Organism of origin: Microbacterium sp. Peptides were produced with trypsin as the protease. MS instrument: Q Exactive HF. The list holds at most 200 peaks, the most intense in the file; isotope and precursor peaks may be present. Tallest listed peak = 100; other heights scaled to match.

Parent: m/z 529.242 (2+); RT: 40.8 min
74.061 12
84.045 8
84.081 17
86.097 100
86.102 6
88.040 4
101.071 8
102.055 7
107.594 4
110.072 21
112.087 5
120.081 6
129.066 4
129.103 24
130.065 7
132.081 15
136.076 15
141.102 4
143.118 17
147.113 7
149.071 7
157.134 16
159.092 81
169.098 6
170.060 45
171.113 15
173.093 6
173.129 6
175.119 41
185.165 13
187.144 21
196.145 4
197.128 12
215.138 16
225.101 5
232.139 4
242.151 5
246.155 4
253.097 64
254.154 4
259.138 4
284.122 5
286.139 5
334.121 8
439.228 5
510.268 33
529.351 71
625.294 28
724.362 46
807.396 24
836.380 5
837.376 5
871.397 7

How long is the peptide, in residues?
Length: 8 residues.

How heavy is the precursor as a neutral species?
1056.469 Da. Working: subtract the proton mass 1.00728 from the m/z, then multiply by 2.

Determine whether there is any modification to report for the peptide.
Yes. Modification list: oxidation on M2.

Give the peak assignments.
- imm. T, 74.061
- imm. D, 88.040
- imm. R-NH3, 112.087
- imm. Y, 136.076
- imm. W, 159.092
- y1, 175.119
- y2-NH3, 259.138
- VDA internal, 286.139
- b2, 334.121
- y3, 439.228
- y4, 510.268
- y5, 625.294
- y6, 724.362
- y7-CH4SO, 807.396
- y7, 871.397

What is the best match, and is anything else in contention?
1. WM[Oxidation]VDAYTR (0.99)